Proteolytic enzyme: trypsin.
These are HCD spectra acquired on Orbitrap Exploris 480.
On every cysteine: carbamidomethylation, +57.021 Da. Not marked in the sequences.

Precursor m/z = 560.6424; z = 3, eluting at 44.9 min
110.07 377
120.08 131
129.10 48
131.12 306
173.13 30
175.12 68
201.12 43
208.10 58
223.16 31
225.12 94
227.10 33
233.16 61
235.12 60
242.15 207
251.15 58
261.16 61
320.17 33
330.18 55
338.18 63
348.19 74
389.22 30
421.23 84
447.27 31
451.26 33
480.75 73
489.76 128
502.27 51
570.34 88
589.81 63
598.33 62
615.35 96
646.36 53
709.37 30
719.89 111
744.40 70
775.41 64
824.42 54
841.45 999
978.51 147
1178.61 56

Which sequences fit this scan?
  LQFLSLHPEIVNNR (firm)

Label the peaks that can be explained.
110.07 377 immonium H
120.08 131 immonium F
129.10 48 unassigned
131.12 306 unassigned
173.13 30 int(LS-CO)
175.12 68 y(1)
201.12 43 int(LS)
208.10 58 unassigned
223.16 31 int(LH-CO)
225.12 94 b(2)-NH3
227.10 33 int(PE)
233.16 61 int(FL-CO)
235.12 60 int(HP)
242.15 207 b(2)
251.15 58 int(LH)
261.16 61 int(FL)
320.17 33 int(SLH-H2O)
330.18 55 int(FLS-H2O)
338.18 63 int(SLH)
348.19 74 int(FLS)
389.22 30 b(3)
421.23 84 y(7)++
447.27 31 unassigned
451.26 33 int(LSLH)
480.75 73 y(8)-H2O++
489.76 128 y(8)++
502.27 51 y(4)
570.34 88 unassigned
589.81 63 y(10)++
598.33 62 y(5)-NH3
615.35 96 y(5)
646.36 53 y(11)++
709.37 30 unassigned
719.89 111 y(12)++
744.40 70 y(6)
775.41 64 y(13)-NH3++
824.42 54 y(7)-NH3
841.45 999 y(7)
978.51 147 y(8)
1178.61 56 y(10)

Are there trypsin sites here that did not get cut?
There are none.

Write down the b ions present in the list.
b2 and b3.

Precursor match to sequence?
That is an error of -6.0 ppm, since the calculated m/z is 560.6458.